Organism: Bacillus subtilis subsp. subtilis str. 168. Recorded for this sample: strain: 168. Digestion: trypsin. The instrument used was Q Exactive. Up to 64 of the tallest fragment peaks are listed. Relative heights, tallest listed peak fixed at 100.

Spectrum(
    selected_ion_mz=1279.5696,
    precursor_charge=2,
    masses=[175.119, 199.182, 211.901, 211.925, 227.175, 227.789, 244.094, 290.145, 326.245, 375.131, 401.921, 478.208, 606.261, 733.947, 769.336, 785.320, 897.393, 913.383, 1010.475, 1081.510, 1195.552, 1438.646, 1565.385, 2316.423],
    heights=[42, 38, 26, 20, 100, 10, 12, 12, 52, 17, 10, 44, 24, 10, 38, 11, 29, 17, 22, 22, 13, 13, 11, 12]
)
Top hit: ILVMNEDGTM(+15.99)NENALQYQGMDR (leaning); alternatively ILVM(+15.99)NEDGTMNENALQYQGMDR (doubtful)
From protein: Valine--tRNA ligase (valS, Q05873)
Residues: 298-319
Peak labels (top candidate):
* 175.12 = y1
* 290.15 = y2
* 478.21 = y4
* 606.26 = y5
* 769.34 = y6
* 897.39 = y7
* 1010.48 = y8
* 1081.51 = y9
* 1195.55 = y10
* 1438.65 = y12
* 227.18 = b2
* 326.25 = b3
* 199.18 = a2
* 244.09 = internal NE
* 375.13 = internal MNE